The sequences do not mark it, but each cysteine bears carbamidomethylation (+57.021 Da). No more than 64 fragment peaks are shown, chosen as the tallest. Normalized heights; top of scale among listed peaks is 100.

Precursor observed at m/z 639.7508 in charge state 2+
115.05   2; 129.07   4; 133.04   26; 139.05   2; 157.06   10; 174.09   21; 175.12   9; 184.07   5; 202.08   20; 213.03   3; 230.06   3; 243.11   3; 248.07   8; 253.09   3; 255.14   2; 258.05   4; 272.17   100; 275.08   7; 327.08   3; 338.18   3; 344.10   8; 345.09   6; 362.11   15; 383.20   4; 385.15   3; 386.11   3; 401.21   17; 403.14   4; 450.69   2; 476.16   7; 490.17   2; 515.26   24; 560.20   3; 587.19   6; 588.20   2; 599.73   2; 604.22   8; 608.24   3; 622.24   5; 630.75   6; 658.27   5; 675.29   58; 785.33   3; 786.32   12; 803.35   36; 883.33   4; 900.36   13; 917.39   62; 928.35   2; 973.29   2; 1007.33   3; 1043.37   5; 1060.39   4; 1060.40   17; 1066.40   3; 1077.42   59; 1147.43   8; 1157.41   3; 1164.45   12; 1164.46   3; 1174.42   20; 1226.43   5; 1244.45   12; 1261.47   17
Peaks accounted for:
175.12	y1+ +R
272.17	y2+ +P
401.21	y3+ +E
515.26	y4+ +N
675.29	y5+ +C
803.35	y6+ +Q
917.39	y7+ +N
1077.42	y8+ +C
1164.45	y9+ +S
202.08	b2+ +NS
362.11	b3+ +C
476.16	b4+ +N
604.22	b5+ +Q
1007.33	b8+ +CNE
255.14	y2-NH3+
383.20	y3-H2O+
658.27	y5-NH3+
785.33	y6-H2O+
786.32	y6-NH3+
900.36	y7-NH3+
1060.39	y8-NH3+
1147.43	y9-NH3+
184.07	b2-H2O+
344.10	b3-H2O+
345.09	b3-NH3+
587.19	b5-NH3+
174.09	a2+
630.75	parent-H2O++
230.06	internal SC-H2O
243.11	internal NQ
248.07	internal SC
275.08	internal CN
403.14	internal CNQ
490.17	internal SCNQ
133.04	imm(C(cam))
Candidates:
1) NSCNQCNEPR (confident, 99%)
PTMs: only the fixed ones; Formula: C46H75N19O20S2; Precursor error: -0.5 ppm; Intensity explained: 79%; Bonds covered: 9 of 9; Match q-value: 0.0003; Protein match: TATA-binding protein-associated factor 2N (TAF15, Q92804); Residues: 374-383; Residues whose order the peaks leave open: none

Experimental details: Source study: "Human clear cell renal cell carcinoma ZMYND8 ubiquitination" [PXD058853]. The origin of the sample is Homo sapiens. Sample details: strain: HEK293T; material: cell lysate immunoprecipitate; genotype: overexpression of tagged ZMYND8, ubiquitin and SPOP. The digesting enzyme was trypsin. Run on LTQ Orbitrap Elite. Note that fragments of known charge are reported as if singly charged.